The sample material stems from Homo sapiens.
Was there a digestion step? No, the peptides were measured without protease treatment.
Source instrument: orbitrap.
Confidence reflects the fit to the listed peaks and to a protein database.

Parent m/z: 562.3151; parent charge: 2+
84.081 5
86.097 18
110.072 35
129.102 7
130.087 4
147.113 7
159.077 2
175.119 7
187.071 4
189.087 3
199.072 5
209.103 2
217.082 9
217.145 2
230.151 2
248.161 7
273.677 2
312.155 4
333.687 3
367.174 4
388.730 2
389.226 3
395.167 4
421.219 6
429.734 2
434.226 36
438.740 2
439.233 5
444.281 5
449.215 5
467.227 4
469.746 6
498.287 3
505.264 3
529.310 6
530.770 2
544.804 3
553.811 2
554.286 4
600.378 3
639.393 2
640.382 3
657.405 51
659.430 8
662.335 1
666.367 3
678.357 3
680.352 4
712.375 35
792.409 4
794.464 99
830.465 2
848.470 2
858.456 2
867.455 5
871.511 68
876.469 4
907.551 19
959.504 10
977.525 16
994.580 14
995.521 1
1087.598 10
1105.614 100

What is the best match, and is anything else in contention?
ESIHGRPVTK, 0.99

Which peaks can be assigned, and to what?
84.081 is imm(K-NH3), 86.097 is imm(L/I), 110.072 is imm(H), 129.102 is y1-H2O, 130.087 is y1-NH3, 147.113 is y1, 189.087 is a2, 199.072 is b2-H2O, 217.082 is b2, 230.151 is y2-H2O, 248.161 is y2, 312.155 is b3-H2O, 388.730 is y7-H2O^2+, 389.226 is y7-NH3^2+, 429.734 is b8-H2O^2+, 438.740 is b8^2+, 439.233 is a4, 444.281 is y4, 449.215 is b4-H2O, 467.227 is b4, 600.378 is y5, 639.393 is y6-H2O, 640.382 is y6-NH3, 657.405 is y6, 662.335 is b6-H2O, 680.352 is b6, 794.464 is y7, 848.470 is a8, 858.456 is b8-H2O, 876.469 is b8, 907.551 is y8, 959.504 is b9-H2O, 977.525 is b9, 994.580 is y9

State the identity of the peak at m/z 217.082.
m/z 217.082 = b2; the first 2 residues (ES), charge 1+.

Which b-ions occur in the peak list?
b2, b4, b6, b8 and b9.

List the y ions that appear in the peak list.
y1, y2, y4, y5, y6, y7, y8 and y9.

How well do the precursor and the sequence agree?
Computed m/z 562.3146, giving +1.0 ppm error.